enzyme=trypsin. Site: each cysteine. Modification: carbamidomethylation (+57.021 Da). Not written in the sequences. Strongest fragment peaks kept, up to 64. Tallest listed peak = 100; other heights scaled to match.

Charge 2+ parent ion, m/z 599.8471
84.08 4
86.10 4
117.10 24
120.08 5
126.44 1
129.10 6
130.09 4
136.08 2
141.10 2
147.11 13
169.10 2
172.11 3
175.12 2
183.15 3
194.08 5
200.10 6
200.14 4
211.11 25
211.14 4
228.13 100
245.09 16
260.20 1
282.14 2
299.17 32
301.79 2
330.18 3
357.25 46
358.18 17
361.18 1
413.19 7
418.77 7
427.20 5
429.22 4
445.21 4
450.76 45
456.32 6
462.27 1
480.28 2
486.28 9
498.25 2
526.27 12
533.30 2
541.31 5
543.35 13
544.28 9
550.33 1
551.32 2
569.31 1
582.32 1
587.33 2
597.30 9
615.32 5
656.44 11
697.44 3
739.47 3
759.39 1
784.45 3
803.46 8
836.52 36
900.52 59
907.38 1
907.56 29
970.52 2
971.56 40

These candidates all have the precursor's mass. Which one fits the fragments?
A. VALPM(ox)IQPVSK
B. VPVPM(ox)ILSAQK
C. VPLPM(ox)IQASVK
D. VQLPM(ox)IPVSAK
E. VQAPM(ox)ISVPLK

VQAPM(ox)ISVPLK, choice E.

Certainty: 0.99
Fragment assignments: 84.08 immonium K-NH3, 86.10 immonium L/I, 129.10 y1-H2O, 130.09 y1-NH3, 141.10 internal AP-CO, 147.11 y1, 169.10 internal AP, 172.11 internal QA-CO, 183.15 internal PL-CO, 200.10 internal QA, 200.14 a2, 211.11 b2-NH3, 211.14 internal PL, 228.13 b2, 245.09 internal PM(ox), 260.20 y2, 282.14 b3-NH3, 299.17 b3, 357.25 y3, 358.18 internal PM(ox)I, 418.77 y8-CH4SO^2, 429.22 internal APM(ox)I, 445.21 internal PM(ox)IS, 450.76 y8^2, 456.32 y4, 486.28 y9^2, 541.31 y10-H2O^2, 543.35 y5, 544.28 internal PM(ox)ISV, 656.44 y6, 739.47 y7-CH4SO, 803.46 y7, 836.52 y8-CH4SO, 900.52 y8, 907.56 y9-CH4SO, 971.56 y9